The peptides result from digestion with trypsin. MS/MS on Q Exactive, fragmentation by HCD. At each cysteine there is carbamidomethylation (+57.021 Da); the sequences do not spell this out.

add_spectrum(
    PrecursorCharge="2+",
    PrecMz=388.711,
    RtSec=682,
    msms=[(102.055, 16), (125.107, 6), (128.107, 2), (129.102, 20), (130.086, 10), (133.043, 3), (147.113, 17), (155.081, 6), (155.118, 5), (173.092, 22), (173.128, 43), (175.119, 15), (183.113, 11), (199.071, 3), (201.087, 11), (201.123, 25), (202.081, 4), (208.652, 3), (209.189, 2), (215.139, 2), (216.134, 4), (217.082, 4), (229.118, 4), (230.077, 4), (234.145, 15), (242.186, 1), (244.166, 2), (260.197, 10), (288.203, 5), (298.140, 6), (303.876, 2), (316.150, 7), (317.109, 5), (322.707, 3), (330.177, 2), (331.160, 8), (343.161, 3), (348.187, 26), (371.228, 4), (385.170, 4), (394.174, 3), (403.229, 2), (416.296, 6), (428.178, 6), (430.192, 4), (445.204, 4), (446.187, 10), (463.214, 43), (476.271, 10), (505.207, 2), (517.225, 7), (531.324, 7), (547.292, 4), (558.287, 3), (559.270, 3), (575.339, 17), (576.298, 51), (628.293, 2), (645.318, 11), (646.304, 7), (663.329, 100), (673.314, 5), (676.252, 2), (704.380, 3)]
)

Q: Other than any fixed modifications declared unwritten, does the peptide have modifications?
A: No, none to report.

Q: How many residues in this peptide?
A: The peptide is 7 residues long.

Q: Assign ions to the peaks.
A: y1 +K 147.113; y2 +S 234.145; y3 +N 348.187; y4 +D 463.214; y5 +I 576.298; y6 +S 663.329; b2 +LS 201.123; y1-H2O 129.102; y1-NH3 130.086; y2-H2O 216.134; y3-H2O 330.177; y3-NH3 331.160; y4-H2O 445.204; y4-NH3 446.187; y5-H2O 558.287; y5-NH3 559.270; y6-H2O 645.318; y6-NH3 646.304; b2-H2O 183.113; a2 173.128; NS internal 202.081; ID internal 229.118; DN internal 230.077; SID-H2O internal 298.140; SID internal 316.150; DNS internal 317.109; IDN internal 343.161; SIDN internal 430.192

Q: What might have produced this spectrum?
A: LSIDNSK, 99%

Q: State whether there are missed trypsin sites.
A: None were missed.

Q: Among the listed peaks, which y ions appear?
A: y1, y2, y3, y4, y5 and y6.